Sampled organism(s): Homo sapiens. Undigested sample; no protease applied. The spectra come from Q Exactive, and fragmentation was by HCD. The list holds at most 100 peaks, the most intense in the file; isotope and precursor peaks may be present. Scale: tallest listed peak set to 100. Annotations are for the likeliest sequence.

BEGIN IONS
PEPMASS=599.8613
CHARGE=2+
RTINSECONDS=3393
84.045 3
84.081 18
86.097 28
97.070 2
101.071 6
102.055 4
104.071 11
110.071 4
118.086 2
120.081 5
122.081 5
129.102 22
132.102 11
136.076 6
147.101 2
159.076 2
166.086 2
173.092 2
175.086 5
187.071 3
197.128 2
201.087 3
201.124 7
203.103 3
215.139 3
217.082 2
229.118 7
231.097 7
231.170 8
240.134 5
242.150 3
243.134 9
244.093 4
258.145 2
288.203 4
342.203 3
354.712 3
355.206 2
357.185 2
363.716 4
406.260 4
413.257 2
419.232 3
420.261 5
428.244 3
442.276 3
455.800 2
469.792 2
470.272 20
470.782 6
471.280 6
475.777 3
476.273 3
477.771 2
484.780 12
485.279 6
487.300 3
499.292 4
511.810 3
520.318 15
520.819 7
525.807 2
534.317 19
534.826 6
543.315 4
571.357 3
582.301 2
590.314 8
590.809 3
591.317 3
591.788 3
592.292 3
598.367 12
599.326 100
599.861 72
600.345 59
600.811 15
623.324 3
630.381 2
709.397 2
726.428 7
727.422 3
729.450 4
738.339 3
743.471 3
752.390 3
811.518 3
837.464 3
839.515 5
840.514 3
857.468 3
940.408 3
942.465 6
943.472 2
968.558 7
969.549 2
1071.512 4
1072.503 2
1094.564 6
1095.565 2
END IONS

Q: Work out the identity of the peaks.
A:
132.102  y1
231.170  y2
729.450  y6
357.185  b3
470.272  b4
726.428  b6
363.716  b6²⁺
839.515  b7
420.261  b7²⁺
968.558  b8
484.780  b8²⁺
534.317  b9²⁺
342.203  y3-H2O
413.257  y7-NH3²⁺
709.397  b6-NH3
354.712  b6-H2O²⁺
355.206  b6-NH3²⁺
475.777  b8-H2O²⁺
476.273  b8-NH3²⁺
525.807  b9-NH3²⁺
442.276  a4
811.518  a7
599.861  parent²⁺
84.045  E-H2O immonium
84.081  K-NH3 immonium
86.097  L/I immonium
101.071  Q immonium
102.055  E immonium
471.280  b4 M+1
485.279  b8²⁺ M+1
840.514  b7 M+1

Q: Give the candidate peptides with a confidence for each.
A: REAIKQIEVL (0.99)